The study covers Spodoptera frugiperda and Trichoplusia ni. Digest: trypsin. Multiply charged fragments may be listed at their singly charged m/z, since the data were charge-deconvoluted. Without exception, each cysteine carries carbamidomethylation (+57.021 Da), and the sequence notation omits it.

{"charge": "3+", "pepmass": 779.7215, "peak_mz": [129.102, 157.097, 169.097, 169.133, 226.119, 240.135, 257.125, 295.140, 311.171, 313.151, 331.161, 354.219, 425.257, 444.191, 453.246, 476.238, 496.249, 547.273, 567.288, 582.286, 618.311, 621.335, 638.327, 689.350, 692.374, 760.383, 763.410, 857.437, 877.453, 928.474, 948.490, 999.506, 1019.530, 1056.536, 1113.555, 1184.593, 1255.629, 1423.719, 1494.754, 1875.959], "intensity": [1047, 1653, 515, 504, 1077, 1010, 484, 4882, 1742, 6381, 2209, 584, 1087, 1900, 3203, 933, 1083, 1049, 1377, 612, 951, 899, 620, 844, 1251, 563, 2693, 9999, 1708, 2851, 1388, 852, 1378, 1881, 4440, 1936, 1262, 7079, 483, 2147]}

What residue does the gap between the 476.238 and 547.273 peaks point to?
Delta = 71.035; match: alanine (A) (residue mass 71.037).

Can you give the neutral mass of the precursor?
2336.143 Da, found by subtracting 1.00728 from the m/z and multiplying the difference by 3.

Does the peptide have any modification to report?
Yes. Present: carbamylation on the N-terminus.

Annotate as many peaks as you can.
y4 = 476.238; y5 +A = 547.273; y6 +A = 618.311; y7 +A = 689.350; y8 +A = 760.383; y9 +P = 857.437; y10 +A = 928.474; y11 +A = 999.506; y12 +G = 1056.536; y13 +G = 1113.555; y14 +A = 1184.593; y15 +A = 1255.629; y17 +PA = 1423.719; y18 +A = 1494.754; y23 = 1875.959; b1 +[Carbamyl]-L = 157.097; b3 +SS = 331.161; b2-18 = 226.119; b3-18 = 313.151; b4-18 = 444.191; a1 = 129.102; internal-AP = 169.097; internal-AAP = 240.135; internal-GGAA = 257.125; internal-PVGG = 311.171; internal-PVGGAA = 453.246

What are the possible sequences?
[Carbamyl]-LSSMPVGGAAPAAAGGAAPAAAAAEEK
Est. probability: 90%

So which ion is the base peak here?
The signal at m/z 857.437 is annotated y9: the last 9 residues (PAAAAAEEK), charge 1+.

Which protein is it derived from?
Large ribosomal subunit protein P2 (LOC113502816, A0A7E5WJL7, Trichoplusia ni), residues 62 to 88.